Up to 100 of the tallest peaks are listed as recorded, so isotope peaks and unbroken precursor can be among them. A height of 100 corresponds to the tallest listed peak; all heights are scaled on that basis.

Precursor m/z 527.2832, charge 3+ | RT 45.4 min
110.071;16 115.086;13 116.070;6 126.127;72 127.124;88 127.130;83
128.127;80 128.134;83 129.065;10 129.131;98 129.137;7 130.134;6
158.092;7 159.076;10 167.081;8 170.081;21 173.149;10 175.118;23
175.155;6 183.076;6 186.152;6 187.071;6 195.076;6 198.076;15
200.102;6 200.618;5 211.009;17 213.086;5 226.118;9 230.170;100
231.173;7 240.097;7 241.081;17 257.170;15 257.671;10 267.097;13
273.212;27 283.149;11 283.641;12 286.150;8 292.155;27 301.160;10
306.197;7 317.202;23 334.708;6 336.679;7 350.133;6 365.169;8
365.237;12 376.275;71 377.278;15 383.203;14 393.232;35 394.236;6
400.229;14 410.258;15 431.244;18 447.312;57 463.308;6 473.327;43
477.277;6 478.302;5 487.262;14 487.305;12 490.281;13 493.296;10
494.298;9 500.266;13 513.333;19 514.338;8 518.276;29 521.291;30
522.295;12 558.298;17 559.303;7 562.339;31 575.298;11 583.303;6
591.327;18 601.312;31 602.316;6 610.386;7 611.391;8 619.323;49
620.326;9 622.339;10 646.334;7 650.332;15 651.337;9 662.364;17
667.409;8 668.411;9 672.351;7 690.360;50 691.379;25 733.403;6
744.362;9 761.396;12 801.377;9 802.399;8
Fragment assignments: reporter = 126.127, reporter = 127.124, reporter = 127.130, reporter = 128.127, reporter = 128.134, reporter = 129.131, reporter = 129.137, reporter = 130.134, whole tag = 230.170, whole tag isotope = 231.173, b1 = 317.202, y1 = 376.275, y1 isotope = 377.278, b2 = 431.244, y2 = 447.312, a3 = 490.281, b3-H2O = 500.266, b3 = 518.276, y3 = 562.339, y9++ = 575.298, a4 = 591.327, b4-H2O = 601.312, b4-H2O isotope = 602.316, b4 = 619.323, b4 isotope = 620.326, a5 = 662.364, b5-H2O = 672.351, b5 = 690.360, y4 = 691.379, a6 = 733.403, b6 = 761.396
Peptide: (tmt)-SNSTAAQEDAK(tmt) [firm]
Mods: a TMT 6/10/11-plex tag on the N-terminus and a TMT 6/10/11-plex tag on K11
Calculated mass: 1578.8255 Da
Precursor mass error: +1.4 ppm
Matched intensity: 59%
Bonds covered: 10 of 10
Taxon: Homo sapiens
Neutral mass: 1578.828 Da

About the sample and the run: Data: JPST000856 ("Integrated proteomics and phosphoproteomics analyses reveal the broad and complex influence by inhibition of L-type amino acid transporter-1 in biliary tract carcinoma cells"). This sample is of Homo sapiens origin. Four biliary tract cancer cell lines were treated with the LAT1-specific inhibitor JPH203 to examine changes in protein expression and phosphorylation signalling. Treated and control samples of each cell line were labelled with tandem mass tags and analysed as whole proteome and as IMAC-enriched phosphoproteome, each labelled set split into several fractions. Recorded for this sample: strain: HuCCT1; material: biliary tract cancer cells; extract: whole proteome. Digestion was done with trypsin. The data come from Q Exactive.